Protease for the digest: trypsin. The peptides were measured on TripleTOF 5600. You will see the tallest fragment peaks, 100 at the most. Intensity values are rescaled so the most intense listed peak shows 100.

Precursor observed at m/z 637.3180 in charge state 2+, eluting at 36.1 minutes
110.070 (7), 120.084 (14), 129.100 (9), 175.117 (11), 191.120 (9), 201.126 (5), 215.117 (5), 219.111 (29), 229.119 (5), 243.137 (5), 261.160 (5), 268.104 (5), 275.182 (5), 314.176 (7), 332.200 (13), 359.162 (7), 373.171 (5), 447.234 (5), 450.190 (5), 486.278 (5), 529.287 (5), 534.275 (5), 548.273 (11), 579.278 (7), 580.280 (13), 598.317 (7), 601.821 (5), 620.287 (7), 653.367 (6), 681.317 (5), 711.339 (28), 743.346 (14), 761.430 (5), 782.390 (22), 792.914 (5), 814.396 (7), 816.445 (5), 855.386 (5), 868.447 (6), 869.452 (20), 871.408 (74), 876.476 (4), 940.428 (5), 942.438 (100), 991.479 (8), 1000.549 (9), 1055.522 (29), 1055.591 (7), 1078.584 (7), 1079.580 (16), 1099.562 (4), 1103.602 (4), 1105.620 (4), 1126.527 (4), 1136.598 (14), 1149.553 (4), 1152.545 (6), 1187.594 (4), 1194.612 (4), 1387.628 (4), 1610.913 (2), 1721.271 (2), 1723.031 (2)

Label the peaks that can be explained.
175.117 = y1 | 580.280 = y5 | 743.346 = y6 | 871.408 = y8 | 942.438 = y9 | 1055.522 = y10 | 219.111 = b2 | 332.200 = b3 | 215.117 = y2-NH3 | 191.120 = a2 | 261.160 = internal FI

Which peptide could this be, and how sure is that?
1. AFIAGAYYGQGR (firm)

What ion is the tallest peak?
Peak at m/z 942.438, assigned y9: the last 9 residues (AGAYYGQGR), charge 1+.

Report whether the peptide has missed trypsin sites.
Count: 0.